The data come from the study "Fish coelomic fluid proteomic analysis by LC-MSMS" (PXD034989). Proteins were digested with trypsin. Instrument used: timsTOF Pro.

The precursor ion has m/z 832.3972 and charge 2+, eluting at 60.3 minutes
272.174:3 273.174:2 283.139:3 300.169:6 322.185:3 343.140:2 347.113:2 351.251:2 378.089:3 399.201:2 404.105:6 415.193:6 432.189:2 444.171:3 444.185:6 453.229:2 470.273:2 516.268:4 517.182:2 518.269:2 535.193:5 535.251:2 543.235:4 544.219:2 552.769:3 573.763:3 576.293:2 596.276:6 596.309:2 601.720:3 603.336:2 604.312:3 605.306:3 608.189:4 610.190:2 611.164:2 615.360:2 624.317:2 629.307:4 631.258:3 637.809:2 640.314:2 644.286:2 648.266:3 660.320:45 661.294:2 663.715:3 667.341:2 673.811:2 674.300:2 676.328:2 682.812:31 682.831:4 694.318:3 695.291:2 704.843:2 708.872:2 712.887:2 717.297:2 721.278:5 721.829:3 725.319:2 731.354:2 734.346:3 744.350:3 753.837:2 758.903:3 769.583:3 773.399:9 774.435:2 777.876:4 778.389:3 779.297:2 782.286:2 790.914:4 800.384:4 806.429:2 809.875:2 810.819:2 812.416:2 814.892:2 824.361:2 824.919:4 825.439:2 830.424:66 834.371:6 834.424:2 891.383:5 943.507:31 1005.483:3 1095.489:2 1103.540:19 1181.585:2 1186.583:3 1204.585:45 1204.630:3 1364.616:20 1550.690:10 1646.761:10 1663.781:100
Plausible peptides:
  LWC[Carbamidomethyl]TC[Carbamidomethyl]LGLGSGHFR	very high
Mods: carbamidomethylation on C3 and carbamidomethylation on C5
Bond coverage: 10 of 13
Neutral mass: 1662.780 Da
Stretches of unproven order: G9-S10, G11-H12, F13-R14
Marked peaks: 272.174: a2 | 300.169: b2 | 322.185: y2 | 347.113: internal WC[Carbamidomethyl] | 432.189: internal TC[Carbamidomethyl]LG | 516.268: y4 | 543.235: b4-H2O | 660.320: y6 | 673.811: y12-H2O(2+) | 674.300: y12-NH3(2+) | 682.812: y12(2+) | 721.278: b5 | 773.399: y7 | 812.416: y8-H2O | 830.424: y8 | 891.383: b7 | 943.507: y9 | 1103.540: y10 | 1186.583: y11-H2O | 1204.585: y11 | 1364.616: y12 | 1550.690: y13 | 1663.781: precursor